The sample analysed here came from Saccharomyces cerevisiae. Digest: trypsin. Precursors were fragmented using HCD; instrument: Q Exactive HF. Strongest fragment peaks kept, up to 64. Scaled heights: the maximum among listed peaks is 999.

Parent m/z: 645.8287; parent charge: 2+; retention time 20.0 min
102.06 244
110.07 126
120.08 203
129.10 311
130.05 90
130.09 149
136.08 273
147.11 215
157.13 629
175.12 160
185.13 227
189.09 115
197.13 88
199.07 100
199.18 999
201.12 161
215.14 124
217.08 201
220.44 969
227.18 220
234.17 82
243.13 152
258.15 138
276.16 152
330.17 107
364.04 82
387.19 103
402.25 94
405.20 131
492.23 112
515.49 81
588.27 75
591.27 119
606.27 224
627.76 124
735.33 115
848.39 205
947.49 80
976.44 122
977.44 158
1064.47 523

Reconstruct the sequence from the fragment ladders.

The precursor at m/z 645.8287, charge 2+, has a neutral mass of 1289.643 Da.

y series, C-terminal residue first, counted from water plus a proton (19.018):
y1 147.11: +128.09 = K
y2 276.16: +129.05 = E
y3 405.20: +129.04 = E
y4 492.23: +87.03 = S
y5 606.27: +114.04 = N
y6 735.33: +129.06 = E
y8 977.44: +242.11 = a gap, perhaps E + L/I, or N + Q
y9 1064.47: +87.03 = S
Last y ion to whole peptide (MH+): 226.18 = tentatively L/I + L/I

Result: <226.18>S<242.11>ENSEEK, incomplete where a mass is shown.

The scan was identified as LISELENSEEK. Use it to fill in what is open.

LI weighs 226.168, for the gap of 226.18.
EL weighs 242.127, for the gap of 242.11.
The whole peptide comes to 1289.635 Da, against 1289.643 measured.

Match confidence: 0.90
Labelled peaks: 199.18 = a(2); 1064.47 = y(9); 129.10 = y(1)-H2O; 102.06 = immonium E; 606.27 = y(5); 227.18 = b(2); 147.11 = y(1); 848.39 = y(7); 217.08 = SE internal; 201.12 = IS internal; 977.44 = y(8); 276.16 = y(2); 243.13 = EL internal; 130.09 = y(1)-NH3; 258.15 = y(2)-H2O; 405.20 = y(3); 215.14 = EL-CO internal; 189.09 = SE-CO internal; 735.33 = y(6); 492.23 = y(4); 330.17 = ISE internal; 387.19 = y(3)-H2O; 199.07 = SE-H2O internal; 588.27 = y(5)-H2O